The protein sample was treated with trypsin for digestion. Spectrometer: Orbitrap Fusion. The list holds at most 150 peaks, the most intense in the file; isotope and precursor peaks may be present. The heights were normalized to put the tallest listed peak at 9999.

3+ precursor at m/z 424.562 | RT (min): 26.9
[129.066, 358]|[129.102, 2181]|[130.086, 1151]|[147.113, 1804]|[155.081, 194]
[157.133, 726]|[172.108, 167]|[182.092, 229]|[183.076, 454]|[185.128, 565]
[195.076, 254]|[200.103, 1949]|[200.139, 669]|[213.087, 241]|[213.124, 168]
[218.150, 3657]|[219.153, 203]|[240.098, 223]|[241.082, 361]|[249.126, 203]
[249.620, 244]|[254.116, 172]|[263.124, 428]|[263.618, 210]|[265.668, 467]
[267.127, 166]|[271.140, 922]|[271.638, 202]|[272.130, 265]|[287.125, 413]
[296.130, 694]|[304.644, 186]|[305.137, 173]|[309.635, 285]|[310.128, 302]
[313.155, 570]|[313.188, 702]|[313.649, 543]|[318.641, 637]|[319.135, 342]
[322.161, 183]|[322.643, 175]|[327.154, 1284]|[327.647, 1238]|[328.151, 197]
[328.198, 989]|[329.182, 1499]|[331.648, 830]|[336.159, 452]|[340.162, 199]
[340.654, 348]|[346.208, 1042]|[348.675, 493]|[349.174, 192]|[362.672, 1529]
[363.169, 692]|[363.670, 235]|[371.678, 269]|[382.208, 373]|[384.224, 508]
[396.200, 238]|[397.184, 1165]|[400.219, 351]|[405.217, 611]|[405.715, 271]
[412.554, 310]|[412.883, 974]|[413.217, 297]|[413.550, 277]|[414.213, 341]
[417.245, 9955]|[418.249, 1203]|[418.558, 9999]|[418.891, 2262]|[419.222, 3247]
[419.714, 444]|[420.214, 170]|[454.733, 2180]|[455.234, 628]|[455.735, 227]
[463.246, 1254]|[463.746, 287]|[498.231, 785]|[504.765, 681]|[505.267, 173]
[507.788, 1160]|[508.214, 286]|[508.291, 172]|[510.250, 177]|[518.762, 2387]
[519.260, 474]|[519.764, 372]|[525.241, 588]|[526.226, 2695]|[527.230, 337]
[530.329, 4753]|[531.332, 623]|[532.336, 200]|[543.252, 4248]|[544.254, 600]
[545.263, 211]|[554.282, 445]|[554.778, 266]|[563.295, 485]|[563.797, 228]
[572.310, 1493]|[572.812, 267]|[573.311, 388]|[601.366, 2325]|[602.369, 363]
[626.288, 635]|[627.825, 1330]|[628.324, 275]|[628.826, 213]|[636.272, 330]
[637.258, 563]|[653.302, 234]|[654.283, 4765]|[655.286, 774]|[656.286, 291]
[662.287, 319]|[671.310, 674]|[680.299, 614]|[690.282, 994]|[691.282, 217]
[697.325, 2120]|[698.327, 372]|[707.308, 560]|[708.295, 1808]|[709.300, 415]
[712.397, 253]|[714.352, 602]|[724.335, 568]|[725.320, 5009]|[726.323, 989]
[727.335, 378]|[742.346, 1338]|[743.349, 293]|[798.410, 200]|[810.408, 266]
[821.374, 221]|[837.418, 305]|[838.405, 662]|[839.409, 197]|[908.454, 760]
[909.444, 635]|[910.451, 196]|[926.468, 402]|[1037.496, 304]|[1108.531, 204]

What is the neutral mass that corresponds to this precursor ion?
Mass (neutral) 1270.664 Da, computed as (m/z − 1.00728) × 3.

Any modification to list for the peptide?
Negative.

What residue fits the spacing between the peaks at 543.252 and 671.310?
The residue matching the gap of 128.058 is glutamine (Q), residue mass 128.059.

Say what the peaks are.
147.113 y1 +K, 218.150 y2 +A, 346.208 y3 +Q, 417.245 y4 +A, 530.329 y5 +I, 265.668 y5++, 601.366 y6 +A, 507.788 y9++ +REQ, 572.310 y10++ +E, 414.213 b3 +QER, 543.252 b4 +E, 272.130 b4++, 671.310 b5 +Q, 336.159 b5++, 742.346 b6 +A, 371.678 b6++, 926.468 b8 +IA, 129.102 y1-H2O, 130.086 y1-NH3, 200.139 y2-H2O, 328.198 y3-H2O, 329.182 y3-NH3, 400.219 y4-NH3, 712.397 y7-NH3, 240.098 b2-H2O, 241.082 b2-NH3, 396.200 b3-H2O, 397.184 b3-NH3, 525.241 b4-H2O, 526.226 b4-NH3, 263.124 b4-H2O++, 263.618 b4-NH3++, 653.302 b5-H2O, 654.283 b5-NH3, 327.154 b5-H2O++, 327.647 b5-NH3++, 724.335 b6-H2O, 725.320 b6-NH3, 362.672 b6-H2O++, 837.418 b7-H2O, 838.405 b7-NH3, 908.454 b8-H2O, 909.444 b8-NH3, 454.733 b8-H2O++, 1037.496 b9-NH3, 518.762 b9-H2O++, 1108.531 b10-NH3, 554.282 b10-H2O++, 714.352 a6, 418.558 precursor-H2O+++, 157.133 internal-AI-CO, 172.108 internal-QA-CO, 185.128 internal-AI, 200.103 internal-QA, 271.140 internal-AQA, 313.188 internal-QAI, 384.224 internal-QAIA, 219.153 y2 isotope, 328.151 b5-NH3++ isotope, 418.249 y4 isotope, 418.891 precursor-H2O+++ isotope, 419.222 precursor-H2O+++ 2nd isotope, 455.234 b8-H2O++ isotope, 455.735 b8-H2O++ 2nd isotope, 508.291 y9++ isotope, 519.260 b9-H2O++ isotope, 519.764 b9-H2O++ 2nd isotope, 527.230 b4-NH3 isotope, 531.332 y5 isotope, 532.336 y5 2nd isotope, 544.254 b4 isotope, 545.263 b4 2nd isotope, 554.778 b10-H2O++ isotope, 572.812 y10++ isotope, 602.369 y6 isotope, 655.286 b5-NH3 isotope, 656.286 b5-NH3 2nd isotope, 726.323 b6-NH3 isotope, 743.349 b6 isotope, 839.409 b7-NH3 isotope, 910.451 b8-NH3 isotope

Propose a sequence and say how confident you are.
QEREQAIAQAK (99%)

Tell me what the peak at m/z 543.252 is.
m/z 543.252 corresponds to b4, i.e. the first 4 residues (QERE), charge 1+.

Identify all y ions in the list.
y1, y2, y3, y4, y5, y6, y9 and y10.

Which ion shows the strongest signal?
The annotation at m/z 418.558 is precursor-H2O+++, which stands for the whole peptide after loss of water.

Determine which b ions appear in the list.
b3, b4, b5, b6 and b8.